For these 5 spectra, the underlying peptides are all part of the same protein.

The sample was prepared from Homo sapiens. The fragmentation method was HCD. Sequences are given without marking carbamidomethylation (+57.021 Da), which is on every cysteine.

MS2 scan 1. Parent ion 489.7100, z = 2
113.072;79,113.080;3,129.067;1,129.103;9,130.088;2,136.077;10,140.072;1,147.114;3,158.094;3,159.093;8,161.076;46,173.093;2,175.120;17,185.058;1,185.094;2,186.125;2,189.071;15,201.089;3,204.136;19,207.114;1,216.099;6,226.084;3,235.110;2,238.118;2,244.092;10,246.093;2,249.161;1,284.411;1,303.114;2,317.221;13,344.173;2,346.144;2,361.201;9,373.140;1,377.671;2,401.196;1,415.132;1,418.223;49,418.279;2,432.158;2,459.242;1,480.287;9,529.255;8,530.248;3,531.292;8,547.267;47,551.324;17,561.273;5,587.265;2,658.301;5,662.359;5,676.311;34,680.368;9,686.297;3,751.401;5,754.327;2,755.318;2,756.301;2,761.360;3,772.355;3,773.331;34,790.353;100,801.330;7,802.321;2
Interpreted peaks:
| m/z | ion |
|---|---|
| 158.09 | y1-NH3 |
| 159.09 | imm W |
| 161.08 | a2 |
| 175.12 | y1 |
| 189.07 | b2 |
| 246.09 | internal MN |
| 303.11 | b3 |
| 344.17 | y2-NH3 |
| 361.20 | y2 |
| 373.14 | internal NEE |
| 401.20 | y3-NH3 |
| 415.13 | b4-NH3 |
| 418.22 | y3 |
| 432.16 | b4 |
| 529.26 | y4-H2O |
| 547.27 | y4 |
| 658.30 | y5-H2O |
| 676.31 | y5 |
| 773.33 | y6-NH3 |
| 790.35 | y6 |
Leading candidate: GMNEEGWR
Conf.: 0.99

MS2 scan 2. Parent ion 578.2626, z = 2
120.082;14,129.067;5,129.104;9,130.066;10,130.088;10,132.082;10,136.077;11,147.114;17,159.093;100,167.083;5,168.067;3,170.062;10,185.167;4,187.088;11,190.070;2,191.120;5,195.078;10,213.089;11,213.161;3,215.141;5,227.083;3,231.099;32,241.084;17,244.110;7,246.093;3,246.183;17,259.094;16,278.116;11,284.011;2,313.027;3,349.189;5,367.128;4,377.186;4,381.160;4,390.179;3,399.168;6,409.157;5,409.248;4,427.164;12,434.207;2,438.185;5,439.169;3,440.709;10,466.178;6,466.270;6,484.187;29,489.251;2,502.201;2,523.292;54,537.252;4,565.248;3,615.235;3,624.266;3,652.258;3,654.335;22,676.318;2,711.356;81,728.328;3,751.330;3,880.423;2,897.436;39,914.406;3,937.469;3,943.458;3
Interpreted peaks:
| m/z | ion |
|---|---|
| 129.10 | y1-H2O |
| 130.09 | y1-NH3 |
| 136.08 | imm Y |
| 147.11 | y1 |
| 159.09 | imm W |
| 231.10 | a2 |
| 241.08 | b2-H2O |
| 244.11 | internal WG |
| 246.09 | internal GMG |
| 246.18 | y2 |
| 259.09 | b2 |
| 278.12 | internal GGY |
| 377.19 | internal GGYV |
| 409.16 | internal MGGY |
| 409.25 | y3 |
| 427.16 | b3-H2O |
| 440.71 | y8-NH3++ |
| 466.27 | y4 |
| 484.19 | b4-H2O |
| 502.20 | b4 |
| 523.29 | y5 |
| 615.24 | b5-H2O |
| 654.34 | y6 |
| 711.36 | y7 |
| 897.44 | y8 |
Leading candidate: EEWGMGGYVK
Conf.: 0.99

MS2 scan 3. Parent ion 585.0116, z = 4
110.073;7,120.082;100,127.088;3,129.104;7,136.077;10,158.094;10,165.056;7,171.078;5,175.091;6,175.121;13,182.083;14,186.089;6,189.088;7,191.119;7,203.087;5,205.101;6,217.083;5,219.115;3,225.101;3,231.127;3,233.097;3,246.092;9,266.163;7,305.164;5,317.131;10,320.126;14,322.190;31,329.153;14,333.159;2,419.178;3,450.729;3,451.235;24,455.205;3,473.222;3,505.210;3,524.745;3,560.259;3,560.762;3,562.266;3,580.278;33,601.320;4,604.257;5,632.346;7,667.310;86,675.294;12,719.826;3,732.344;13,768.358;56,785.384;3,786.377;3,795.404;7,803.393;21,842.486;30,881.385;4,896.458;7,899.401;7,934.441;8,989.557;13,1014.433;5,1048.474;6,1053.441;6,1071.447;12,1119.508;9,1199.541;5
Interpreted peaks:
| m/z | ion |
|---|---|
| 110.07 | imm H |
| 120.08 | imm F |
| 158.09 | y1-NH3 |
| 171.08 | internal TS-H2O |
| 175.09 | internal MA-CO |
| 175.12 | y1 |
| 186.09 | internal NA |
| 189.09 | internal TS |
| 191.12 | internal AF-CO |
| 203.09 | internal MA |
| 205.10 | internal TM-CO |
| 217.08 | internal SE |
| 219.12 | internal AF |
| 225.10 | internal HS |
| 233.10 | internal TM |
| 246.09 | internal MN |
| 266.16 | b2 |
| 305.16 | y2-NH3 |
| 317.13 | internal AMN |
| 320.13 | internal FGD |
| 322.19 | y2 |
| 333.16 | internal NAF |
| 451.24 | y3 |
| 524.75 | b9++ |
| 560.26 | b10++ |
| 560.76 | b10++ isotope |
| 562.27 | y4-H2O |
| 580.28 | y4 |
| 601.32 | b5 |
| 667.31 | y5 |
| 719.83 | b13++ |
| 732.34 | b6 |
| 768.36 | y6 |
| 785.38 | b7-H2O |
| 786.38 | b7-NH3 |
| 803.39 | b7 |
| 881.39 | y7-H2O |
| 899.40 | y7 |
| 934.44 | b8 |
| 1014.43 | y8 |
| 1048.47 | b9 |
| 1053.44 | y9-H2O |
| 1071.45 | y9 |
| 1119.51 | b10 |
Leading candidate: KHSFTMAMNAFGDMTSEEFR
Conf.: 0.99

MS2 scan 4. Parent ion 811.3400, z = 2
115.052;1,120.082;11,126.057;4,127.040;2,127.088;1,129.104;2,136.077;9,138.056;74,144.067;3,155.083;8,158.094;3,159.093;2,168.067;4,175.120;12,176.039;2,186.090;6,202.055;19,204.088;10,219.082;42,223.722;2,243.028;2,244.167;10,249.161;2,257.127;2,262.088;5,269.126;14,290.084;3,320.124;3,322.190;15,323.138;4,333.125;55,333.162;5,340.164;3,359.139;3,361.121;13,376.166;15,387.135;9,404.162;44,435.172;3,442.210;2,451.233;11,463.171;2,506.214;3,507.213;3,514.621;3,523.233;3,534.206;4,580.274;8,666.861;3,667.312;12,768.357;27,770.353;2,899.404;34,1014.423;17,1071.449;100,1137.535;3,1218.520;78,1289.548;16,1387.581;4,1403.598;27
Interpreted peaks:
| m/z | ion |
|---|---|
| 120.08 | imm F |
| 155.08 | b2-CH4SO |
| 158.09 | y1-NH3 |
| 175.12 | y1 |
| 186.09 | internal NA |
| 219.08 | b2 |
| 262.09 | internal M(ox)N |
| 269.13 | b3-CH4SO |
| 320.12 | internal FGD |
| 322.19 | y2 |
| 333.13 | b3 |
| 340.16 | b4-CH4SO |
| 376.17 | a4 |
| 387.14 | b4-NH3 |
| 404.16 | b4 |
| 451.23 | y3 |
| 534.21 | b5-NH3 |
| 580.27 | y4 |
| 667.31 | y5 |
| 768.36 | y6 |
| 899.40 | y7 |
| 1014.42 | y8 |
| 1071.45 | y9 |
| 1218.52 | y10 |
| 1289.55 | y11 |
| 1403.60 | y12 |
Leading candidate: AM(ox)NAFGDMTSEEFR
Conf.: 0.99

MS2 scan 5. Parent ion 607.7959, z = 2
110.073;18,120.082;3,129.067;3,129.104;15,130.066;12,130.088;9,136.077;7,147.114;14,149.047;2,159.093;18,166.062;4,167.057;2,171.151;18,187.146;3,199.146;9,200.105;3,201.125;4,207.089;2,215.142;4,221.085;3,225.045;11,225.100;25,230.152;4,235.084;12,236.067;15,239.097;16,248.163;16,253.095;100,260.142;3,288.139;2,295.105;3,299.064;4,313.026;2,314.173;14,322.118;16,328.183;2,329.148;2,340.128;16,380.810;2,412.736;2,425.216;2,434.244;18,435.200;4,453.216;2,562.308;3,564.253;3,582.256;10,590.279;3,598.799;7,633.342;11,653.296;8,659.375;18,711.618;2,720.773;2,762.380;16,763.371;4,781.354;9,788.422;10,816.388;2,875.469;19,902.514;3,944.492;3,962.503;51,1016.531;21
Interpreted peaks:
| m/z | ion |
|---|---|
| 110.07 | imm H |
| 129.10 | y1-H2O |
| 130.09 | y1-NH3 |
| 147.11 | y1 |
| 159.09 | imm W |
| 200.11 | internal AQ |
| 201.13 | internal SL |
| 225.10 | a2 |
| 230.15 | y2-H2O |
| 235.08 | b2-H2O |
| 248.16 | y2 |
| 253.10 | b2 |
| 260.14 | internal WT-CO |
| 288.14 | internal WT |
| 314.17 | internal LEA |
| 322.12 | b3-H2O |
| 329.15 | internal EAQ |
| 340.13 | b3 |
| 425.22 | a4 |
| 434.24 | y3 |
| 435.20 | b4-H2O |
| 453.22 | b4 |
| 562.31 | y4 |
| 582.26 | b5 |
| 598.80 | precursor-H2O++ |
| 633.34 | y5 |
| 653.30 | b6 |
| 762.38 | y6 |
| 781.35 | b7 |
| 875.47 | y7 |
| 944.49 | y8-H2O |
| 962.50 | y8 |
Leading candidate: DHSLEAQWTK
Conf.: 0.99

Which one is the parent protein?
Procathepsin L (CTSL, P07711).

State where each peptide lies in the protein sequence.
DHSLEAQWTK (22-31), GMNEEGWR (41-48), KHSFTMAMNAFGDMTSEEFR (70-89), AMNAFGDMTSEEFR (76-89), EEWGMGGYVK (304-313).

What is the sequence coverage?
In residues: 48 of 333, or 14%.